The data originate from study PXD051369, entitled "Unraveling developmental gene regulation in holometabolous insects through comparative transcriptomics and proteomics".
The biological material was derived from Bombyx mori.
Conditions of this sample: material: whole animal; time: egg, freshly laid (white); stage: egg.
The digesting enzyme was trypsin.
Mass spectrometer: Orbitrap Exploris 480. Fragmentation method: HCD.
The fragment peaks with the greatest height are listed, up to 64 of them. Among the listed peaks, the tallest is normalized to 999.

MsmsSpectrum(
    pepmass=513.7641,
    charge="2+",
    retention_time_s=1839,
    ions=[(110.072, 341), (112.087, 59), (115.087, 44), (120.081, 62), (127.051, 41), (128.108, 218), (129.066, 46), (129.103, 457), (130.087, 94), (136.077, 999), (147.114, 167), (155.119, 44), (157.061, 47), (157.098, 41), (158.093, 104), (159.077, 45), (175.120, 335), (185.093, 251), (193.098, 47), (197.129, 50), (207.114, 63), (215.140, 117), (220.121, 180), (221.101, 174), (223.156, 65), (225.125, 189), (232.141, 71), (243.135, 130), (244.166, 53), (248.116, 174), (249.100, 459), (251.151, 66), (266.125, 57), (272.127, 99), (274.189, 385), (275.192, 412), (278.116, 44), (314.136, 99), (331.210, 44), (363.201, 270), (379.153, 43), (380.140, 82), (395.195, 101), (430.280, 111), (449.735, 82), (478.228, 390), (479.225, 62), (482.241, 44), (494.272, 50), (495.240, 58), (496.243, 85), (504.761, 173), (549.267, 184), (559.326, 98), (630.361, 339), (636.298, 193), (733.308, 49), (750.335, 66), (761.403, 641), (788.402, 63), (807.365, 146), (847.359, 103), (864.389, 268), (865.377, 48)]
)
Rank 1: QHMAEVGVR 99%
Mods: none
Elemental formula: C42H71N15O13S
Theoretical neutral mass: 1025.5076 Da
Bond coverage: 8 of 8
Labelled peaks:
| m/z | ion |
|---|---|
| 110.072 | imm. H |
| 112.087 | imm. R-NH3 |
| 158.093 | y1-NH3 |
| 175.120 | y1 |
| 248.116 | b2-H2O |
| 249.100 | b2-NH3 |
| 266.125 | b2 |
| 274.189 | y2 |
| 331.210 | y3 |
| 379.153 | b3-H2O |
| 380.140 | b3-NH3 |
| 430.280 | y4 |
| 449.735 | y8^2 |
| 504.761 | precursor-H2O^2 |
| 559.326 | y5 |
| 630.361 | y6 |
| 761.403 | y7 |